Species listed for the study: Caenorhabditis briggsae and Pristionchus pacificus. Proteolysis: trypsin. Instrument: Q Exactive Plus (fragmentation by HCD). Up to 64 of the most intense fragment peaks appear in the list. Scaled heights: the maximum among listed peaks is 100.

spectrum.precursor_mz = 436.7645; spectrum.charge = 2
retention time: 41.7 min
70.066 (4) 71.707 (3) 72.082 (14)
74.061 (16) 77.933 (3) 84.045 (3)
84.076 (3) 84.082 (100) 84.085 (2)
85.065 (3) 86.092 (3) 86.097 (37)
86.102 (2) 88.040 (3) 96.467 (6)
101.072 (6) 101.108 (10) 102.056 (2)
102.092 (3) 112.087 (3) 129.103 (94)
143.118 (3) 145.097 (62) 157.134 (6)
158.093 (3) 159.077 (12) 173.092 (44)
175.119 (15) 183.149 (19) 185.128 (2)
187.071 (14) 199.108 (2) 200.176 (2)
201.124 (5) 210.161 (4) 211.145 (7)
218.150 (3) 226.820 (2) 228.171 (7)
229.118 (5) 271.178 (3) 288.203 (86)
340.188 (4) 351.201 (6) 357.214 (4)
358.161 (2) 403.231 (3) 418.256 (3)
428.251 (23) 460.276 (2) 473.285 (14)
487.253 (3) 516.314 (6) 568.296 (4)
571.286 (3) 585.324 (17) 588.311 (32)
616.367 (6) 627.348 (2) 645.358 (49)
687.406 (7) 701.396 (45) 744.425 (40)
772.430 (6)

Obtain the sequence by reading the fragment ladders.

With m/z 436.7645 and charge 2+, the precursor has a neutral mass of 871.514 Da.

Reading the y ions from the C-terminus, with water plus a proton (19.018) as the start:
y1 175.119: +156.101 = R
y2 288.203: +113.084 = L/I
y3 403.231: +115.028 = D
y4 516.314: +113.083 = L/I
y5 645.358: +129.044 = E
y6 744.425: +99.067 = V
Last y -> MH+ (whole peptide): 128.10 = K

b ions, from the N-terminus, starting at a proton (1.007):
b2 228.171: +227.164 = a gap that could be K + V
b3 357.214: +129.043 = E
b5 585.324: +228.110 = a gap that could be D + L/I, or E + V, or M + P
Delta (MH+ - H2O - last b): 269.19 = a gap that could be L/I + R

matched_peptide = KVEIDLR; calculated_mass = 871.513 Da. The mass differences alone cannot distinguish L from I.

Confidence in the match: 99%
Annotation:
72.082	imm. V
84.045	imm. E-H2O
84.082	imm. K-NH3
86.097	imm. L/I
88.040	imm. D
101.108	a1
102.056	imm. E
112.087	imm. R-NH3
158.093	y1-NH3
175.119	y1
200.176	a2
210.161	b2-H2O
211.145	b2-NH3
228.171	b2
271.178	y2-NH3
288.203	y2
340.188	b3-NH3
357.214	b3
358.161	internal-EID
403.231	y3
428.251	parent-NH3²⁺
516.314	y4
568.296	b5-NH3
585.324	b5
627.348	y5-H2O
645.358	y5
744.425	y6